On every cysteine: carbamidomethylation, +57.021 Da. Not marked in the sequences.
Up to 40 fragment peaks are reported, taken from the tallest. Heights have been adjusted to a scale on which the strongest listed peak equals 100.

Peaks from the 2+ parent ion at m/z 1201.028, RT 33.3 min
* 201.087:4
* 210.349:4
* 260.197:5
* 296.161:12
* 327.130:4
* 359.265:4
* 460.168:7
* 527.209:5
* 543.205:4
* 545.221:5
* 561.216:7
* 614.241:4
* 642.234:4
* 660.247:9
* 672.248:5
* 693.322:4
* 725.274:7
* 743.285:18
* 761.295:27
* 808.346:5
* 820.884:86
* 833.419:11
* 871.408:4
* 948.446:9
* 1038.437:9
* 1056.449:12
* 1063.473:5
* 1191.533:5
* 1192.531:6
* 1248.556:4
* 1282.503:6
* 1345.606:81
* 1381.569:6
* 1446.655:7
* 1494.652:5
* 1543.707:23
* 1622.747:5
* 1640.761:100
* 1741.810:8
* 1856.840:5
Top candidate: AEAGSEDTPPTPGGAN[Deamidated]DCGGAEVIK (0.99)
Modifications: deamidation on N16
Elemental formula: C97H153N27O42S
Bond coverage: 14 of 24
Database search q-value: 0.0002
Taxon: Synechocystis sp.
Explained peaks: 201.087 b2 | 260.197 y2 | 296.161 internal-TPP | 359.265 y3 | 527.209 b6-H2O | 545.221 b6 | 642.234 b7-H2O | 660.247 b7 | 743.285 b8-H2O | 761.295 b8 | 820.884 y17++ | 833.419 y8 | 871.408 y18++ | 948.446 y9 | 1038.437 b11-H2O | 1056.449 b11 | 1063.473 y10 | 1191.533 y12 | 1192.531 y12 isotope | 1248.556 y13 | 1345.606 y14 | 1446.655 y15 | 1543.707 y16 | 1622.747 y17-H2O | 1640.761 y17 | 1741.810 y18 | 1856.840 y19

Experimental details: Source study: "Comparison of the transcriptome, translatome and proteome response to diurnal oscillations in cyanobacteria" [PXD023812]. Organism(s): Synechocystis sp. PCC 6803 substr. GT-I. The sample: strain: PCC 6803 substrain GT-I; material: cells; medium: BG-11; setting: turbidostat photobioreactor, artificial day-night light regime, 7% CO2. Proteolysis was carried out with trypsin. Spectra from Q Exactive HF, fragmentation method HCD.